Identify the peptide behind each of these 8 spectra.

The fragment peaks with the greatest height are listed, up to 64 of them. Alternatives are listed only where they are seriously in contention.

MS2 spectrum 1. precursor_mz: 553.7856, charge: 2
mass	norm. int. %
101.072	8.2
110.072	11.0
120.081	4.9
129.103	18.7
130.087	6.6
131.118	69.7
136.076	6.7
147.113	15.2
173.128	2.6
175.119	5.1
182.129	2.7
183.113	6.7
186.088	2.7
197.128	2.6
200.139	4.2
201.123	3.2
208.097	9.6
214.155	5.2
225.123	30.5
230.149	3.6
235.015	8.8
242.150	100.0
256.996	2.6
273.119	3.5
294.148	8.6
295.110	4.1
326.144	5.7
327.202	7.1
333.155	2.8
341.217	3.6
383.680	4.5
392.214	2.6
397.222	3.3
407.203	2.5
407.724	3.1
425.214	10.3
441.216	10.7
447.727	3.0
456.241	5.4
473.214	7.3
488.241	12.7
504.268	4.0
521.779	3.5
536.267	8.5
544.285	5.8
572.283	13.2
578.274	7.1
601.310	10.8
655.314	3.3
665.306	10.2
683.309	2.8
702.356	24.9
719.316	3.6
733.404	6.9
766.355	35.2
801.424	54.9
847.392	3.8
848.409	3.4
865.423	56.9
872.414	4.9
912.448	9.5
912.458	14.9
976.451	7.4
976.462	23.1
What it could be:
1. LQVTSHFM(+15.99)K | 0.99
Ion assignments:
| m/z | ion |
|---|---|
| 101.072 | imm Q |
| 110.072 | imm H |
| 120.081 | imm F |
| 129.103 | y1-H2O |
| 130.087 | y1-NH3 |
| 147.113 | y1 |
| 173.128 | VT-CO internal |
| 183.113 | VT-H2O internal |
| 201.123 | VT internal |
| 214.155 | a2 |
| 225.123 | b2-NH3 |
| 230.149 | y2-CH4SO |
| 242.150 | b2 |
| 294.148 | y2 |
| 295.110 | FM(+15.99) internal |
| 326.144 | TSH internal |
| 333.155 | y5++ |
| 341.217 | b3 |
| 383.680 | y6++ |
| 425.214 | VTSH internal |
| 441.216 | y3 |
| 473.214 | TSHF internal |
| 488.241 | y8-H2O++ |
| 578.274 | y4 |
| 601.310 | y5-CH4SO |
| 665.306 | y5 |
| 702.356 | y6-CH4SO |
| 766.355 | y6 |
| 801.424 | y7-CH4SO |
| 865.423 | y7 |
| 976.451 | y8-NH3 |

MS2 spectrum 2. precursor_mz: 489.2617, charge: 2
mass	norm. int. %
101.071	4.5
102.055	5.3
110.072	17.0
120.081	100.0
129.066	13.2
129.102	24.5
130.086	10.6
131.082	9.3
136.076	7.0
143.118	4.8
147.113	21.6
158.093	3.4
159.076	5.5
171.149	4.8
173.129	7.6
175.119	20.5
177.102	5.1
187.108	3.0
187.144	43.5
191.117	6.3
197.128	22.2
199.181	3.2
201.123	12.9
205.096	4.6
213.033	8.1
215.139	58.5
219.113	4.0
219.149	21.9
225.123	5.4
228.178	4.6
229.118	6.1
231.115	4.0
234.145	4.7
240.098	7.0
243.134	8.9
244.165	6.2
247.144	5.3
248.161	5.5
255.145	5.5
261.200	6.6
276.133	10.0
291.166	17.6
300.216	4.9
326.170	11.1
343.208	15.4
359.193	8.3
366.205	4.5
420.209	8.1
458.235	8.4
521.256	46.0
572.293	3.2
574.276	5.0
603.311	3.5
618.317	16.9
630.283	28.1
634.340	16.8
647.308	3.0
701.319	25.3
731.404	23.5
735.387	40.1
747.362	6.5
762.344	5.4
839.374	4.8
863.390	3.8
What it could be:
1. EITLTEGSK | 0.99
Ion assignments:
| m/z | ion |
|---|---|
| 102.055 | a1 |
| 129.102 | y1-H2O |
| 130.086 | y1-NH3 |
| 147.113 | y1 |
| 215.139 | a2 |
| 225.123 | b2-H2O |
| 234.145 | y2 |
| 243.134 | b2 |
| 291.166 | y3 |
| 326.170 | b3-H2O |
| 359.193 | y7-H2O++ |
| 420.209 | y4 |
| 521.256 | y5 |
| 634.340 | y6 |
| 735.387 | y7 |

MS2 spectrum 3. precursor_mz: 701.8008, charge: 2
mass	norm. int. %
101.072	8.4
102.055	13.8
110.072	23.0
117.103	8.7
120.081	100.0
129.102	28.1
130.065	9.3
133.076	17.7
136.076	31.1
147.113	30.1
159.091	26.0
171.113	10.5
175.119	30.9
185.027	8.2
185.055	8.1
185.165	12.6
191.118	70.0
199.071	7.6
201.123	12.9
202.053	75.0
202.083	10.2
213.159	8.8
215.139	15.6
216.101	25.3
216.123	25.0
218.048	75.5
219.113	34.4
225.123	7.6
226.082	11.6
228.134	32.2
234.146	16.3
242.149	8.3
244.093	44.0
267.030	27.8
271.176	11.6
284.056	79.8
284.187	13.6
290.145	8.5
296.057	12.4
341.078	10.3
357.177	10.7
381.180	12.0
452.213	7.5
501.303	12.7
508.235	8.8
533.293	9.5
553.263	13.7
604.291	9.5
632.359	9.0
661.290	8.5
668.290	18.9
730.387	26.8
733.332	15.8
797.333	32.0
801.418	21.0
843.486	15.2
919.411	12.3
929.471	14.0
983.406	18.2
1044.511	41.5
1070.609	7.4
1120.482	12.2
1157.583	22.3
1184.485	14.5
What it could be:
1. AFSNWEDTAM(+15.99)SK | 0.99
Ion assignments:
| m/z | ion |
|---|---|
| 102.055 | imm E |
| 120.081 | imm F |
| 129.102 | y1-H2O |
| 147.113 | y1 |
| 159.091 | imm W |
| 191.118 | a2 |
| 219.113 | b2 |
| 234.146 | y2 |
| 381.180 | y3 |
| 452.213 | y4 |
| 553.263 | y5 |
| 604.291 | y6-CH4SO |
| 668.290 | y6 |
| 733.332 | y7-CH4SO |
| 797.333 | y7 |
| 919.411 | y8-CH4SO |
| 983.406 | y8 |
| 1120.482 | y10-CH4SO |
| 1184.485 | y10 |

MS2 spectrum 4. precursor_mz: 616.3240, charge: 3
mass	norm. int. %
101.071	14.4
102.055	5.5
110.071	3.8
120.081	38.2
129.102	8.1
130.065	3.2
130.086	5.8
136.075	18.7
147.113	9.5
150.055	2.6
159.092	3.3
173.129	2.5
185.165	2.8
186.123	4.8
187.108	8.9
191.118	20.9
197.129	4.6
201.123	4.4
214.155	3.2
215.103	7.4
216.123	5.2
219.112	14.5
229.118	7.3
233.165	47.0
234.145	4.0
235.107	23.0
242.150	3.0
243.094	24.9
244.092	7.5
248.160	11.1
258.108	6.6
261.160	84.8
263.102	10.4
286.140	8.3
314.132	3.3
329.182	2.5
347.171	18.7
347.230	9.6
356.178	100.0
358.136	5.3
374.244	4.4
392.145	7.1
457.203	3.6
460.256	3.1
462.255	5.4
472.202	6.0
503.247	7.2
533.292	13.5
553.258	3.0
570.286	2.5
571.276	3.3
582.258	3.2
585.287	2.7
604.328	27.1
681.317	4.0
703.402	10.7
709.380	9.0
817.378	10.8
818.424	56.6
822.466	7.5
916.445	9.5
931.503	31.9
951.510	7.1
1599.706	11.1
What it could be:
1. AFQIDQNVIDVAADVTK | 0.99
Ion assignments:
| m/z | ion |
|---|---|
| 101.071 | imm Q |
| 120.081 | imm F |
| 129.102 | y1-H2O |
| 130.086 | y1-NH3 |
| 147.113 | y1 |
| 191.118 | a2 |
| 219.112 | b2 |
| 242.150 | VAA internal |
| 248.160 | y2 |
| 258.108 | AAD internal |
| 286.140 | DVA internal |
| 347.171 | b3 |
| 347.230 | y3 |
| 358.136 | DQN internal |
| 457.203 | DQNV internal |
| 460.256 | b4 |
| 462.255 | y4 |
| 533.292 | y5 |
| 604.328 | y6 |
| 703.402 | y7 |
| 817.378 | b7 |
| 818.424 | y8 |
| 916.445 | b8 |
| 931.503 | y9 |

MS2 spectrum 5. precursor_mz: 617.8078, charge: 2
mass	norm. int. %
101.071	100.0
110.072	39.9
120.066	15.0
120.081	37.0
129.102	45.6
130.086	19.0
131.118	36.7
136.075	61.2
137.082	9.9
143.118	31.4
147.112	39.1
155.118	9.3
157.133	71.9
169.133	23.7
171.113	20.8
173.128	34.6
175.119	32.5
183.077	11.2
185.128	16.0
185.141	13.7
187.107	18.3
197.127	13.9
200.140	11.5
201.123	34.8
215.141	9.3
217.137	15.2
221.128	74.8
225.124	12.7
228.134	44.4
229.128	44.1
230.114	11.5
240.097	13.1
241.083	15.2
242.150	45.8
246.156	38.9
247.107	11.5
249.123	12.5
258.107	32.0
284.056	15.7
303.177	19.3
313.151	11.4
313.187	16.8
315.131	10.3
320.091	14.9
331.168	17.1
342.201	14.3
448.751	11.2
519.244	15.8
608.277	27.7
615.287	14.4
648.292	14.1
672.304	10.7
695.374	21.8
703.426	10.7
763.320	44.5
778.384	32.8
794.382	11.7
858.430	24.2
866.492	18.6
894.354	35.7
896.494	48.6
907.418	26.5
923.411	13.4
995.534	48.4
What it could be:
1. TFQYYGQLSK | 0.90
Ion assignments:
| m/z | ion |
|---|---|
| 101.071 | imm Q |
| 120.081 | imm F |
| 129.102 | y1-H2O |
| 130.086 | y1-NH3 |
| 136.075 | imm Y |
| 147.112 | y1 |
| 221.128 | a2 |
| 249.123 | b2 |
| 695.374 | y6 |
| 858.430 | y7 |

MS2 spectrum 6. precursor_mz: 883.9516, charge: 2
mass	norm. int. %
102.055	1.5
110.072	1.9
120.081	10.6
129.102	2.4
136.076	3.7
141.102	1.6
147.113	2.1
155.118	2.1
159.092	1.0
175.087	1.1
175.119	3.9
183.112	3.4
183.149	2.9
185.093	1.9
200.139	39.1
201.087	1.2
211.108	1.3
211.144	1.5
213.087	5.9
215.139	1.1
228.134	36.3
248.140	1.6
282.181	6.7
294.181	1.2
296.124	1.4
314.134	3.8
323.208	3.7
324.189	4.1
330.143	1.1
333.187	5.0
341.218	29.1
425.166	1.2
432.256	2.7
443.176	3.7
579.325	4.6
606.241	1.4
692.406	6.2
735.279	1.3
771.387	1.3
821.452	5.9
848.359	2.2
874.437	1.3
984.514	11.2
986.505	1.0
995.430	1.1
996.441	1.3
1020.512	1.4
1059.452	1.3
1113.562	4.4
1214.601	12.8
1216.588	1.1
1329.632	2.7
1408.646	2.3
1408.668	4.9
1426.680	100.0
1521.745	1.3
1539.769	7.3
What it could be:
1. NLLPDTEYELFVSAR | 0.99
Ion assignments:
| m/z | ion |
|---|---|
| 102.055 | imm E |
| 120.081 | imm F |
| 136.076 | imm Y |
| 175.119 | y1 |
| 183.149 | LP-CO internal |
| 185.093 | PD-CO internal |
| 200.139 | a2 |
| 211.108 | b2-NH3 |
| 211.144 | LP internal |
| 213.087 | PD internal |
| 228.134 | b2 |
| 296.124 | PDT-H2O internal |
| 314.134 | PDT internal |
| 323.208 | b3-H2O |
| 324.189 | b3-NH3 |
| 333.187 | y3 |
| 341.218 | b3 |
| 432.256 | y4 |
| 443.176 | PDTE internal |
| 579.325 | y5 |
| 606.241 | PDTEY internal |
| 692.406 | y6 |
| 735.279 | PDTEYE internal |
| 821.452 | y7 |
| 984.514 | y8 |
| 1113.562 | y9 |
| 1214.601 | y10 |
| 1329.632 | y11 |
| 1408.668 | y12-H2O |
| 1426.680 | y12 |
| 1521.745 | b13 |
| 1539.769 | y13 |

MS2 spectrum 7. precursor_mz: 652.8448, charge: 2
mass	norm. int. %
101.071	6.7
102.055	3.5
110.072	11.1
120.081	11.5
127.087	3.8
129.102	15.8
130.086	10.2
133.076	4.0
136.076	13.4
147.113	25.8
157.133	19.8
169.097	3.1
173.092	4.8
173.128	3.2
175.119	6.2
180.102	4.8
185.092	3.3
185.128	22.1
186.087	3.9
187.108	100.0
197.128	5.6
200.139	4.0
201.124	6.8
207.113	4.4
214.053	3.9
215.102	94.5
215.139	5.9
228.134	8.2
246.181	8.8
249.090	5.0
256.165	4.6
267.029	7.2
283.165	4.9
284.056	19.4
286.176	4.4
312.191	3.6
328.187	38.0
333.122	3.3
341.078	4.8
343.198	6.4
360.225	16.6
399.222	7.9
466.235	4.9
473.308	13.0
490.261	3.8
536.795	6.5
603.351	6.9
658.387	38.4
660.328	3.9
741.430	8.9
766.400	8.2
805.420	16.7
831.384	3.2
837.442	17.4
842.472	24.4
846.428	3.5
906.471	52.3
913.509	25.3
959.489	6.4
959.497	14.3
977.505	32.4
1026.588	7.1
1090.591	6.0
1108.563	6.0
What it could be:
1. DVLATM(+15.99)GQLNVK | 0.99
Ion assignments:
| m/z | ion |
|---|---|
| 101.071 | imm Q |
| 129.102 | y1-H2O |
| 130.086 | y1-NH3 |
| 147.113 | y1 |
| 157.133 | LA-CO internal |
| 173.092 | AT internal |
| 185.128 | LA internal |
| 186.087 | GQ internal |
| 187.108 | a2 |
| 200.139 | LN-CO internal |
| 215.102 | b2 |
| 228.134 | LN internal |
| 246.181 | y2 |
| 249.090 | TM(+15.99) internal |
| 286.176 | LAT internal |
| 328.187 | b3 |
| 333.122 | M(+15.99)GQ internal |
| 343.198 | y3-NH3 |
| 360.225 | y3 |
| 399.222 | b4 |
| 473.308 | y4 |
| 536.795 | y10-H2O++ |
| 658.387 | y6 |
| 741.430 | y7-CH4SO |
| 805.420 | y7 |
| 842.472 | y8-CH4SO |
| 906.471 | y8 |
| 913.509 | y9-CH4SO |
| 959.497 | y9-H2O |
| 977.505 | y9 |
| 1026.588 | y10-CH4SO |
| 1090.591 | y10 |

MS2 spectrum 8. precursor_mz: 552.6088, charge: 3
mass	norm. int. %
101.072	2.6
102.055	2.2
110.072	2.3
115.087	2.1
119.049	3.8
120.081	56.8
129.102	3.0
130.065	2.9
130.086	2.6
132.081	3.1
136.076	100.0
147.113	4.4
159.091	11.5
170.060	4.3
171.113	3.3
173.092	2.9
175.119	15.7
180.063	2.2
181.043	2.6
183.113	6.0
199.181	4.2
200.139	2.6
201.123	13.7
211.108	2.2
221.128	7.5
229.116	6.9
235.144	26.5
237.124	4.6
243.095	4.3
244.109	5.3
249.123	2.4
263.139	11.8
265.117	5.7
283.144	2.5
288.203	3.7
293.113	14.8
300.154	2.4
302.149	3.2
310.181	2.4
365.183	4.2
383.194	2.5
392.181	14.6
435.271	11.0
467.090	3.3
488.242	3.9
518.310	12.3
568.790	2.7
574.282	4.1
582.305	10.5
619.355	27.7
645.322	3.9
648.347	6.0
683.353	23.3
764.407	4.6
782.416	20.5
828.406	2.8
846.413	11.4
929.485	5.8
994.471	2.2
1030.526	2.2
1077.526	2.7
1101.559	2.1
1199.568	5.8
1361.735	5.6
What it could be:
1. VYEVATFYTM(+15.99)FLR | 0.99
Ion assignments:
| m/z | ion |
|---|---|
| 102.055 | imm E |
| 120.081 | imm F |
| 136.076 | imm Y |
| 171.113 | VA internal |
| 173.092 | AT internal |
| 175.119 | y1 |
| 201.123 | EV-CO internal |
| 211.108 | EV-H2O internal |
| 221.128 | TF-CO internal |
| 229.116 | EV internal |
| 235.144 | a2 |
| 237.124 | YT-CO internal |
| 249.123 | TF internal |
| 263.139 | b2 |
| 265.117 | YT internal |
| 283.144 | y4-NH3++ |
| 288.203 | y2 |
| 293.113 | YE internal |
| 300.154 | EVA internal |
| 392.181 | b3 |
| 435.271 | y3 |
| 488.242 | y7-H2O++ |
| 518.310 | y4-CH4SO |
| 574.282 | y9-H2O++ |
| 582.305 | y4 |
| 619.355 | y5-CH4SO |
| 645.322 | b6-H2O |
| 683.353 | y5 |
| 782.416 | y6-CH4SO |
| 828.406 | y6-H2O |
| 846.413 | y6 |
| 929.485 | y7-CH4SO |

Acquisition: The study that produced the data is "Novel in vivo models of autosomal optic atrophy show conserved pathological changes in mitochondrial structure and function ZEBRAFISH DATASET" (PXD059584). The material is from Danio rerio. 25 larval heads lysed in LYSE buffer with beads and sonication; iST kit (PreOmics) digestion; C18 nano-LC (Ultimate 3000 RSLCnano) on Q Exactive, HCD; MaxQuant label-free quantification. Protease: trypsin. The measurements were made on Q Exactive. These are deconvoluted peaks, so an ion of higher charge, the precursor included, can appear at its 1+ m/z.